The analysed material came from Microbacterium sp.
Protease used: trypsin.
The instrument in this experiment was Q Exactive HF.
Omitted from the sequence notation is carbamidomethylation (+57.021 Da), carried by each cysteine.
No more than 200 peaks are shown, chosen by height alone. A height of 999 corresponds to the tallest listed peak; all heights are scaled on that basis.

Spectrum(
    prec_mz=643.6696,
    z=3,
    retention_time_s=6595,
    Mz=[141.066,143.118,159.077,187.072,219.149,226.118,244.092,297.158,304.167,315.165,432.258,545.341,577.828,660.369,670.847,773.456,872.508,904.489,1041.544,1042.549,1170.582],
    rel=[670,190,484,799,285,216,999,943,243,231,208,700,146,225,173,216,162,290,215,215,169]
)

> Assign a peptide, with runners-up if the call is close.
ADGVFVGLEHMIDIGIRS (prob. 99%)

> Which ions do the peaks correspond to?
y4 432.26 | y5 545.34 | y6 660.37 | y7 773.46 | y8 904.49 | y9 1041.54 | y10 1170.58 | y12++ 670.85 | b2 187.07 | b3 244.09 | a2 159.08 | GVF internal 304.17 | y9 13C 1042.55

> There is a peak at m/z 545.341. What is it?
m/z 545.341 = y5; the last 5 residues (IGIRS), charge 1+.